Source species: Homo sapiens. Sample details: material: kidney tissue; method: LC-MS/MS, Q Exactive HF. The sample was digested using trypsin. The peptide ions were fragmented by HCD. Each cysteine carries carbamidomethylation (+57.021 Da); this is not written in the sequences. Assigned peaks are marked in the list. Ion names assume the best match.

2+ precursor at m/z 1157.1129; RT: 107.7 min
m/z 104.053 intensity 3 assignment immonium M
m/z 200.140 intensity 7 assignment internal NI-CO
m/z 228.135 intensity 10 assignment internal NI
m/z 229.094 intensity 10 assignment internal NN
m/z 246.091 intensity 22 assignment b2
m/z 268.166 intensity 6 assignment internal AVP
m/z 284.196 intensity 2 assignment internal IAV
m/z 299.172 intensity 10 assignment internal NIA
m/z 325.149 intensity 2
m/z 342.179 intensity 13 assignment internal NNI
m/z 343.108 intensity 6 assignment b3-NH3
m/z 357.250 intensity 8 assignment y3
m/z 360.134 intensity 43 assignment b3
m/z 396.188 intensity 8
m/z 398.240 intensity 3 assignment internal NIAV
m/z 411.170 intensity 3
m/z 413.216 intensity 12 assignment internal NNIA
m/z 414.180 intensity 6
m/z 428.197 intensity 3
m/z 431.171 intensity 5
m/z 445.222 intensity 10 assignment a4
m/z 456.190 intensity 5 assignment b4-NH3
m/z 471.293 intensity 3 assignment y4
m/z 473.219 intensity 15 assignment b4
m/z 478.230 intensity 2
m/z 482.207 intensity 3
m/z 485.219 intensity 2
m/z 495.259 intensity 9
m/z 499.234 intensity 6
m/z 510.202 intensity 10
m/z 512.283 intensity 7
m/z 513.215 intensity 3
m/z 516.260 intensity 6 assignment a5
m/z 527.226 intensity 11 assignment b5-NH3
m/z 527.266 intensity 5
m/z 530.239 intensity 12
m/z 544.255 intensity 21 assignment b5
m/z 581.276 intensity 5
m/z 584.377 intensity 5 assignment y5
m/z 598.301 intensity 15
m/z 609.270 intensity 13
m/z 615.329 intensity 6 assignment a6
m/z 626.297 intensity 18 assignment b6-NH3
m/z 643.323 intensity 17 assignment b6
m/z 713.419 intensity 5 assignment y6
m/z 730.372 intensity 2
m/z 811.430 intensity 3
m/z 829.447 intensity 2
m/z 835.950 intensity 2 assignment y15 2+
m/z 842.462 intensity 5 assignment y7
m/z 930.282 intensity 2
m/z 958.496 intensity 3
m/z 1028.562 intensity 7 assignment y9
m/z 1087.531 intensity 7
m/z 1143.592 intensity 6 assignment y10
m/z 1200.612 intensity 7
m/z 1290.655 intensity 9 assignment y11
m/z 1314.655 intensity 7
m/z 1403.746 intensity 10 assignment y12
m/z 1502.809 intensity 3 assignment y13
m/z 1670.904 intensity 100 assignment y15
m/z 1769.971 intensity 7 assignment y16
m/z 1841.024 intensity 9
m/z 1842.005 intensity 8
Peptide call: MNNIAVPAVIFDSVEELNPLK
Probability correct: 99%
Modified residues: none; Molecular formula: C104H169N25O32S; Calculated mass: 2312.2086 Da; Matched intensity: 72%; Protein match: Solute carrier family 22 member 4 (SLC22A4, Q9H015); Residues: 303-323; Species: Homo sapiens; Measured neutral mass: 2312.211 Da; Residues the ladder does not order: M1-N2, P7-A8, S13-V14, P19-K21